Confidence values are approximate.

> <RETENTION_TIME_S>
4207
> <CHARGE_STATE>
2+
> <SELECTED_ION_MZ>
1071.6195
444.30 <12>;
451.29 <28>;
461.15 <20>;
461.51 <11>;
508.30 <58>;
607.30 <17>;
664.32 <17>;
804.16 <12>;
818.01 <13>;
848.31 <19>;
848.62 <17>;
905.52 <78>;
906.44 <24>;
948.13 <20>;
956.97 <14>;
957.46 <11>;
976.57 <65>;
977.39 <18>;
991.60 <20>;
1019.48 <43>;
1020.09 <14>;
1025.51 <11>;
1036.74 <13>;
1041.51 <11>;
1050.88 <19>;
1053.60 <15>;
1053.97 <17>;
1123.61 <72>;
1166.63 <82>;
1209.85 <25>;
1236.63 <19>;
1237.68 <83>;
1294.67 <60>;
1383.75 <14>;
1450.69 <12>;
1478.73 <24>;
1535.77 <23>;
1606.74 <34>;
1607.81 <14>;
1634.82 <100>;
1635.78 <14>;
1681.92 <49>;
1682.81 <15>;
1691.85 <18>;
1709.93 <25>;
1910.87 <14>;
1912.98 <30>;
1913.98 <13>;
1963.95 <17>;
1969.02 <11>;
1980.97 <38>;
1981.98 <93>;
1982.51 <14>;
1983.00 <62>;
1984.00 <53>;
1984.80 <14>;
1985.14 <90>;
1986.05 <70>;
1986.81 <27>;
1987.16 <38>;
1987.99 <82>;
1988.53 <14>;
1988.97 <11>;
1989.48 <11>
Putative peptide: (+304.21)-RPGGSFIFAGPSGVGK(+304.21), 0.99
PTMs: a TMTpro tag on the N-terminus and a TMTpro tag on K16
Molecular formula: C86[13C]14H158N22[15N]4O25
Mass error: +0.1 ppm
Share of listed intensity explained: 50%
Observed mass: 2141.224 Da
Residues the ladder does not order: P2-S5, P11-S12
Ion assignments:
1634.82	b14
1237.68	b9
1166.63	b8
905.52	y7
1123.61	y9
976.57	y8
1294.67	b10
508.30	y2
1681.92	y15
1019.48	b7
451.29	y1
906.44	b6
1478.73	b12
1535.77	b13
461.15	b1
991.60	a7
1236.63	y10
1691.85	b15
977.39	y8 isotope
607.30	y3
664.32	y4
848.62	y6
1682.81	y15 isotope
1635.78	b14 isotope
1383.75	y11
818.01	b14²⁺

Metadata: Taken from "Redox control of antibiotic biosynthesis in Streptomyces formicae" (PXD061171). The sample derives from Streptomyces formicae. Recorded for this sample: material: whole-cell biomass; medium: SFM agar; time: 5 days growth. Proteins were digested with trypsin. Which instrument and fragmentation? Orbitrap Eclipse and CID. Fragment m/z values are accurate only to about 0.5.